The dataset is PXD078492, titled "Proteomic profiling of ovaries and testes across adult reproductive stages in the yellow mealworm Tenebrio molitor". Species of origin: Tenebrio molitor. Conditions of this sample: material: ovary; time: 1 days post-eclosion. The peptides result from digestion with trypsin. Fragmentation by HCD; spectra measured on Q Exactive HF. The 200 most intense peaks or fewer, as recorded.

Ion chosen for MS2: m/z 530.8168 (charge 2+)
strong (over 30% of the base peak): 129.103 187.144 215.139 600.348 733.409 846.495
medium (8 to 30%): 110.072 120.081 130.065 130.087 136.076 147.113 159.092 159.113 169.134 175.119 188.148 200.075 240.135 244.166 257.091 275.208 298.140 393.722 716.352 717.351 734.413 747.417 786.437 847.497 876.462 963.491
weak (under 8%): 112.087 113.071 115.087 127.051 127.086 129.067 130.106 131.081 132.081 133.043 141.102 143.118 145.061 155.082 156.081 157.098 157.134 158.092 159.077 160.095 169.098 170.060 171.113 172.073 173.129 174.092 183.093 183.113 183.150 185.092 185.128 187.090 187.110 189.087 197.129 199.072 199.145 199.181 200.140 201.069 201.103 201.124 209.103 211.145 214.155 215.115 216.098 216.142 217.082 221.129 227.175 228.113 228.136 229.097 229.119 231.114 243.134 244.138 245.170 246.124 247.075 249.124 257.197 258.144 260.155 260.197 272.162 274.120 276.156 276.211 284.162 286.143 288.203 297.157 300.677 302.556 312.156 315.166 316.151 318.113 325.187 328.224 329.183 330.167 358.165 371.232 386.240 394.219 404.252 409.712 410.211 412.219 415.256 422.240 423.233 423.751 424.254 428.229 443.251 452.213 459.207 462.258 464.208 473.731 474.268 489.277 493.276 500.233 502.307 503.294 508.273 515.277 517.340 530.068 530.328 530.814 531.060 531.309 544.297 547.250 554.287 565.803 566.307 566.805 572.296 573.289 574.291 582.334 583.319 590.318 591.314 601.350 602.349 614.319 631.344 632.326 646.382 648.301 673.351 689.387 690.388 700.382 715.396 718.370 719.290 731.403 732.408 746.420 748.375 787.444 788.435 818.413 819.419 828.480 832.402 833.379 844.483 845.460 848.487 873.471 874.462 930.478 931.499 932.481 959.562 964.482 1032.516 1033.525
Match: TLLSEIEKK
Confidence: 99%
Elemental formula: C47H85N11O16
Calculated mass: 1059.6176 Da
Explained intensity: 38%
Cleavages seen: 7 of 8
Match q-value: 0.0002
From protein: Mothers against decapentaplegic homolog (GEV33_003281, A0A8J6HRH8)
Protein positions: 339-347
Species: Tenebrio molitor
Order taken from the database: T1-L2
Annotated peaks:
  187.144 a_2
  846.495 y_7
  215.139 b_2
  733.409 y_6
  129.103 y_1-H2O
  847.497 y_7+i
  147.113 y_1
  275.208 y_2
  734.413 y_6+i
  130.087 y_1-NH3
  188.148 a_2+i
  646.382 y_5
  517.340 y_4
  197.129 b_2-H2O
  330.167 internal LSE
  404.252 y_3
  459.207 internal SEIE
  216.142 b_2+i
  423.751 y_7^2
  530.814 parent^2
  386.240 y_3-H2O
  715.396 y_6-H2O
  443.251 internal LLSE
  312.156 internal LSE-H2O
  828.480 y_7-H2O
  257.197 y_2-H2O
  371.232 internal IEK
  415.256 b_4
  328.224 b_3
  130.106 y_1-H2O+i
  544.297 b_5
  276.211 y_2+i
  424.254 y_7^2+i
Probable co-eluting peptide: VSEFPSQIR (2+, m/z 531.78): y_1 175.119, b_2 187.110, y_2 288.203, b_3 316.151, y_4 503.294, y_5 600.348, y_6 747.417, y_7 876.462, y_8 963.491